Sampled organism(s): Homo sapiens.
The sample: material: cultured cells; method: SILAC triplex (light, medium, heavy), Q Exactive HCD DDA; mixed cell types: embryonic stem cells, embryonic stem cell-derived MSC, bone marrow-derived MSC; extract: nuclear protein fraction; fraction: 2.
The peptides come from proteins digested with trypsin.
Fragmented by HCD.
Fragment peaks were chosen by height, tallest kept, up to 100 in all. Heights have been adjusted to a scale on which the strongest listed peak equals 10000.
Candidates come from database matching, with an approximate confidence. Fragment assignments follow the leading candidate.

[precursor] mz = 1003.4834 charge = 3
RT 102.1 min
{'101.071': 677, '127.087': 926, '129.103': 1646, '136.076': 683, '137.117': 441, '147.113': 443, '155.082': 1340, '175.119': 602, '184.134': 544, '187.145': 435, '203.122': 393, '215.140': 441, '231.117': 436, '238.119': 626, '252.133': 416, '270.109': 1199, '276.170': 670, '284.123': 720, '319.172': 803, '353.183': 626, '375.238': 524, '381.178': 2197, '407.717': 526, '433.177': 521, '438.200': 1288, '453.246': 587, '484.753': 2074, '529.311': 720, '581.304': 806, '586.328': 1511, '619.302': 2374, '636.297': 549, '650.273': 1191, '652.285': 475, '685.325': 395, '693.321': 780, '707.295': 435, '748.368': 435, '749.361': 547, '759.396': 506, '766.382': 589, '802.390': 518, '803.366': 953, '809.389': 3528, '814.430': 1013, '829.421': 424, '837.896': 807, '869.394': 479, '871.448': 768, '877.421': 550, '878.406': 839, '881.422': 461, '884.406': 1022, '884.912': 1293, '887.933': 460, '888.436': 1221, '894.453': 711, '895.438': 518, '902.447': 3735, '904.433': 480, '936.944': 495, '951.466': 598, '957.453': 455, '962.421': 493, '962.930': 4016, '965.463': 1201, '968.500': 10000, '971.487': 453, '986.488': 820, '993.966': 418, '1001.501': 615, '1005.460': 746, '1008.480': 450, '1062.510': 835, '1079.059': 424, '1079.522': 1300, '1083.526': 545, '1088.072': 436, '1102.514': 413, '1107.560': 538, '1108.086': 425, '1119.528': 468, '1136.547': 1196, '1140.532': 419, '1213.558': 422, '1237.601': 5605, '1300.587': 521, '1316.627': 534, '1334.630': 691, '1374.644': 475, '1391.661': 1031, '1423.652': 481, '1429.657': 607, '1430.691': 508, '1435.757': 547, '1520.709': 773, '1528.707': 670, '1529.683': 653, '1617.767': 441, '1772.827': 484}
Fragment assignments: 968.500: y10, 1237.601: y13, 809.389: y17^2, 619.302: y13^2, 381.178: internal-PPGE, 484.753: y10^2, 586.328: y6, 155.082: b2, 1079.522: b12, 438.200: internal-PGEPG, 888.436: y19^2, 965.463: y21^2, 270.109: internal-PGD, 1136.547: b13, 1391.661: b16, 814.430: y8, 127.087: a2, 1062.510: b12-17, 837.896: y18^2, 581.304: b6, 319.172: y3, 1520.709: y16, 871.448: y9, 284.123: internal-PGE, 529.311: y5, 894.453: b9, 1334.630: b15, 101.071: imm Q, 353.183: internal-PTGP, 175.119: y1, 951.466: b10, 766.382: b8, 453.246: b5, 877.421: b9-17, 749.361: b8-17, 1083.526: y11, 1316.627: b15-18, 407.717: y8^2, 936.944: y20^2, 1423.652: y15, 1374.644: b16-17, 1119.528: b13-17, 1008.480: b11, 1617.767: y17, 748.368: b8-18, 1140.532: y12, 252.133: internal-GPP
Suggested sequence: GPQGLQGQQGGAGPTGPPGEPGDPGPMGPIGSR
How sure: near certain
Theoretical neutral mass: 3007.4206 Da
Bonds covered: 24 of 32
Protein match: Collagen alpha-2(V) chain (COL5A2, P05997)
Protein's organism: Homo sapiens